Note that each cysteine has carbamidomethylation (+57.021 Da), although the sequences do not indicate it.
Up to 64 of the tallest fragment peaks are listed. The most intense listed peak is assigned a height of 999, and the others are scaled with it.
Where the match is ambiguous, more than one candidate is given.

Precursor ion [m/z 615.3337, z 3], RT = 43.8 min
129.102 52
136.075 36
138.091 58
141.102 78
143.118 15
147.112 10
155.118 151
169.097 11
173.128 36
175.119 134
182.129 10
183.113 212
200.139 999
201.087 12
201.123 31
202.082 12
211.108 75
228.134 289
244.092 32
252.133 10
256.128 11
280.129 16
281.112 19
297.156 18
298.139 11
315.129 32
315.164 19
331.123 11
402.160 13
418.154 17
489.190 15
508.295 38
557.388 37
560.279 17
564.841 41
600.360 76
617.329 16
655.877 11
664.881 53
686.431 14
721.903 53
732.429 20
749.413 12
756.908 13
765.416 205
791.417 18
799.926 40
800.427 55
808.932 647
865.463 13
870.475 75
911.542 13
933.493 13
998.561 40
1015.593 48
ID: NLSSNEAISLEEIRIR - very strong, 99%
Precursor mass error: -0.4 ppm
Explained intensity: 83%
Cleavages seen: 11 of 15
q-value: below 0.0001
From protein: DNA-dependent protein kinase catalytic subunit (PRKDC, P78527)
Protein positions: 839-854
Precursor neutral mass: 1842.979 Da
Order taken from the database: S9-E11, I13-I15
Fragment matches:
| m/z | ion |
|---|---|
| 173.128 | internal-LS-CO |
| 175.119 | y1 |
| 183.113 | internal-LS-H2O |
| 200.139 | a2 |
| 201.087 | internal-EA |
| 201.123 | internal-LS |
| 202.082 | internal-SN |
| 211.108 | b2-NH3 |
| 228.134 | b2 |
| 244.092 | internal-NE |
| 297.156 | b3-H2O |
| 298.139 | b3-NH3 |
| 315.129 | internal-NEA |
| 315.164 | b3 |
| 331.123 | internal-SNE |
| 402.160 | internal-SNEA |
| 418.154 | internal-SSNE |
| 508.295 | y8++ |
| 557.388 | y4 |
| 564.841 | y9++ |
| 600.360 | y10++ |
| 655.877 | y11-H2O++ |
| 664.881 | y11++ |
| 686.431 | y5 |
| 721.903 | y12++ |
| 756.908 | y13-NH3++ |
| 765.416 | y13++ |
| 799.926 | y14-H2O++ |
| 800.427 | y14-NH3++ |
| 808.932 | y14++ |
| 865.463 | y15++ |
| 911.542 | y7-NH3 |
| 998.561 | y8-NH3 |
| 1015.593 | y8 |

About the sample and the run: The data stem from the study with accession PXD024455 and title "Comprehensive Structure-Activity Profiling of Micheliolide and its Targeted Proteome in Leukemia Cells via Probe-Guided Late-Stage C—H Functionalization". The biological source of the sample is Homo sapiens. Sample conditions: strain: M9-ENL1; material: cell lysate; extract: neutravidin pull-down with biotinylated micheliolide probe. Protease for the digest: trypsin. The instrument was Q Exactive Plus, and the fragmentation method was HCD.